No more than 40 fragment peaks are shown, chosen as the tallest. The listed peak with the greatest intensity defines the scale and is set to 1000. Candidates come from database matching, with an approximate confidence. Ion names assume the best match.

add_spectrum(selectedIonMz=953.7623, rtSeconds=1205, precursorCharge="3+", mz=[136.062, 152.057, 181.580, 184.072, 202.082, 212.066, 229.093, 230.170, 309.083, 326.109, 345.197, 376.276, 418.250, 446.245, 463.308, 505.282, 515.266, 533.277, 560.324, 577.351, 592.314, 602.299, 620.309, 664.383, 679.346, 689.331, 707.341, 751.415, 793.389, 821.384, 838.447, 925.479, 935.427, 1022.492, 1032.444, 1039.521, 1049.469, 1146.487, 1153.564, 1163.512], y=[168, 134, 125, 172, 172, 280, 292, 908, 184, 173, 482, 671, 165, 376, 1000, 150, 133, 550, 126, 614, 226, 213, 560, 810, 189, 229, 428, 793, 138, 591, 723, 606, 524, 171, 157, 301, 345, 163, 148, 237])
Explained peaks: 376.276 -> y(1) +K(+229.16), 463.308 -> y(2) +S, 577.351 -> y(3) +N, 664.383 -> y(4) +S, 751.415 -> y(5) +S, 838.447 -> y(6) +S, 925.479 -> y(7) +S, 1039.521 -> y(8) +N, 1153.564 -> y(9) +N, 345.197 -> b(1) +(+229.16)-D, 446.245 -> b(2) +T, 533.277 -> b(3) +S, 620.309 -> b(4) +S, 707.341 -> b(5) +S, 821.384 -> b(6) +N, 935.427 -> b(7) +N, 1049.469 -> b(8) +N, 1163.512 -> b(9) +N, 560.324 -> y(3)-NH3, 1022.492 -> y(8)-NH3, 515.266 -> b(3)-H2O, 602.299 -> b(4)-H2O, 689.331 -> b(5)-H2O, 1032.444 -> b(8)-NH3, 1146.487 -> b(9)-NH3, 418.250 -> a(2), 505.282 -> a(3), 592.314 -> a(4), 679.346 -> a(5), 793.389 -> a(6), 184.072 -> internal SN-H2O, 202.082 -> internal SN, 229.093 -> internal NN, 230.170 -> intact tag
Peptide: (+229.16)-DTSSSNNNNSNNNNNNSSSSNSK(+229.16) (0.99)
Chemical formula: C101[13C]8H177N37[15N]2O51; Precursor error: -0.5 ppm; Intensity explained: 93%; Bonds covered: 18 of 22; Source protein: Eukaryotic translation initiation factor 5, putative (PF3D7_1206700, Q8I5X8); Residues whose order the peaks leave open: S10-N14

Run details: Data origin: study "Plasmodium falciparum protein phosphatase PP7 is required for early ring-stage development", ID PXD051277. Species of origin: Plasmodium falciparum 3D7. Sample conditions: strain: 3D7 DiCre PP7-HA:loxP; material: schizonts (saponin-lysed parasite pellet); medium: RPMI 1640 with Albumax II in human erythrocytes; extract: SMOAC phosphopeptide enrichment, basic reversed-phase fractionation; tmt channels: vehicle (DMSO) vs rapamycin-induced PP7 disruption, 5 each; fraction: fraction 4. The digesting enzyme was trypsin. Spectra were recorded on Orbitrap Eclipse using HCD fragmentation.